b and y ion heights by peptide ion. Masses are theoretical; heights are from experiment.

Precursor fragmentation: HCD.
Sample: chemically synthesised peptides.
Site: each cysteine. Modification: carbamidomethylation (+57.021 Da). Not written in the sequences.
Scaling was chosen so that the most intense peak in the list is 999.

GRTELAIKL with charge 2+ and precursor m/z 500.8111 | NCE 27
132.102 70 y1
214.130 6 b2
260.197 304 y2
314.674 19 b6²⁺
315.178 7 b3
371.216 9 b7²⁺
373.281 33 y3
435.264 16 b8²⁺
557.304 43 b5
557.402 11 y5
628.341 314 b6
686.445 2 y6
741.425 999 b7
787.492 6 y7
869.520 13 b8

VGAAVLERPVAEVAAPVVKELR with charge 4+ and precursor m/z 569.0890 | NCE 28
157.097 265 b2
175.119 41 y1
228.134 250 b3
288.203 135 y2
299.171 289 b4
398.240 85 b5
417.246 23 y3
420.769 407 y7²⁺
456.287 149 y8²⁺
491.806 79 y9²⁺
545.330 81 y15³⁺
545.341 81 y4
588.344 326 y16³⁺
596.838 102 b12²⁺
626.039 999 y17³⁺
641.380 72 y12²⁺
644.409 58 y5
659.061 786 y18³⁺
681.891 34 b14²⁺
682.741 488 y19³⁺
706.420 401 y20³⁺
717.409 36 b15²⁺
725.427 891 y21³⁺
743.477 34 y6
840.530 512 y7
882.012 26 y16²⁺
911.567 122 y8
938.554 80 y17²⁺
982.604 87 y9
993.573 23 b20²⁺
1192.668 27 b12

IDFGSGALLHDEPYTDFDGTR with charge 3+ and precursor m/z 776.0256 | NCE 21
175.119 157 y1
229.118 767 b2
333.188 114 y3
376.187 174 b3
433.208 80 b4
536.241 367 y9²⁺
628.301 129 b12²⁺
710.310 151 y6
758.359 322 b14²⁺
761.383 652 b8
811.358 307 y7
839.889 243 y14²⁺
874.467 258 b9
903.918 290 y16²⁺
947.434 347 y17²⁺
974.421 106 y8
975.945 912 y18²⁺
1049.479 999 y19²⁺
1071.474 193 y9
1106.993 361 y20²⁺

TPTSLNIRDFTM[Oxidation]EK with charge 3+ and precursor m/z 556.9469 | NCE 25
147.113 29 y1
199.108 276 b2
276.155 12 y2
300.155 25 b3
387.187 14 b4
423.191 9 y3
442.253 5 b8²⁺
471.721 11 y7²⁺
499.767 11 b9²⁺
500.271 8 b5
524.238 7 y4
528.263 24 y8²⁺
573.301 5 b10²⁺
585.285 79 y9²⁺
614.314 3 b6
623.825 5 b11²⁺
641.827 147 y10²⁺
671.307 19 y5
685.343 410 y11²⁺
697.343 12 b12²⁺
735.867 999 y12²⁺
761.864 8 b13²⁺
784.393 228 y13²⁺
786.334 11 y6

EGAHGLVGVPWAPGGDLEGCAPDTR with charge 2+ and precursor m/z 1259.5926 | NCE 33
175.119 63 y1
276.167 774 y2
395.167 257 b4
452.189 423 b5
488.246 115 y4
559.283 75 y5
565.273 595 b6
664.341 463 b7
721.363 702 b8
776.336 246 y7
820.431 911 b9
905.378 38 y8
917.484 38 b10
1018.462 359 y9
1103.563 65 b11
1174.600 124 b12
1190.511 36 y11
1247.532 38 y12
1344.585 633 y13
1415.622 224 y14
1601.701 31 y15
1698.754 999 y16
1797.823 54 y17
1854.844 153 y18
1953.912 34 y19

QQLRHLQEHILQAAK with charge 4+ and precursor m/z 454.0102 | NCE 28
147.113 414 y1
218.150 154 y2
257.124 39 b2
265.668 83 y5²⁺
289.187 241 y3
322.211 124 y6²⁺
384.224 61 y10³⁺
390.740 57 y7²⁺
390.876 124 b9³⁺
417.246 406 y4
428.570 27 b10³⁺
455.261 121 y8²⁺
466.265 80 b11³⁺
481.944 72 y12³⁺
508.951 179 b12³⁺
517.281 124 b8²⁺
519.291 37 y9²⁺
519.639 379 y13³⁺
530.330 999 y5
532.630 70 b13³⁺
556.309 86 b14³⁺
562.325 170 y14³⁺
575.833 133 y10²⁺
585.810 539 b9²⁺
642.352 114 b10²⁺
643.414 219 y6
663.369 32 b5
698.894 170 b11²⁺
762.923 72 b12²⁺
780.473 47 y7
798.442 43 b13²⁺
1033.554 50 b8